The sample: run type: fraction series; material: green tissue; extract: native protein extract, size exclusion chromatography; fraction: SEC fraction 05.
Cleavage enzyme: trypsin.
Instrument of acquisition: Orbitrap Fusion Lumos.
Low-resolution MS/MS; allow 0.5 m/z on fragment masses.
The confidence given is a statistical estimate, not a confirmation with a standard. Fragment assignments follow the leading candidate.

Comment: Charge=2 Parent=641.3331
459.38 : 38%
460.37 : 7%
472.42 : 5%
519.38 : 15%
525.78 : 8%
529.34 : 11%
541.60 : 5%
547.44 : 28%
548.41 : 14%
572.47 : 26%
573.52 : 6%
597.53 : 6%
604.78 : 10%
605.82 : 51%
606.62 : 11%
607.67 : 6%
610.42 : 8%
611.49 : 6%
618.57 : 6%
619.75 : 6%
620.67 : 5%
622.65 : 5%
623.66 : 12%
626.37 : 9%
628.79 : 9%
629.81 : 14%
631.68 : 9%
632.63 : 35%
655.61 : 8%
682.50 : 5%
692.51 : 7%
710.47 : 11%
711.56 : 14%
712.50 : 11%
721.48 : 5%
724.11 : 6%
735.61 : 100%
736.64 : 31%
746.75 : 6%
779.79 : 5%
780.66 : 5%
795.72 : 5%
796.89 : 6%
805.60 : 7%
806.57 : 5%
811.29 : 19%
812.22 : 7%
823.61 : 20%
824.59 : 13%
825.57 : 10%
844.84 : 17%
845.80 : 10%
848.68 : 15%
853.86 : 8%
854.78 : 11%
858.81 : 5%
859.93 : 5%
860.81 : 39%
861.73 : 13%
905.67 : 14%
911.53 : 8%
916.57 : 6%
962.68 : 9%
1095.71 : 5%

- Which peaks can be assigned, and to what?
  y6 (735.61) | y4 (459.38) | p-H2O^2 (632.63) | y6 13C (736.64) | b6 (547.44) | y5 (572.47) | b8 (823.61) | a6 (519.38) | y7 (848.68) | y8 (905.67) | b8 13C (824.59) | b6-H2O (529.34) | b7 (710.47) | y9 (962.68) | b8-H2O (805.60) | y4 13C (460.37) | b7-H2O (692.51) | y5 13C (573.52) | a7 (682.50)

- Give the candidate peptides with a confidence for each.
  FGDGGIYIGNLR (0.99)

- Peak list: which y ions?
  y4, y5, y6, y7, y8 and y9.

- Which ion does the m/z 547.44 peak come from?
  The m/z 547.44 peak is b6, meaning the first 6 residues (FGDGGI), charge 1+.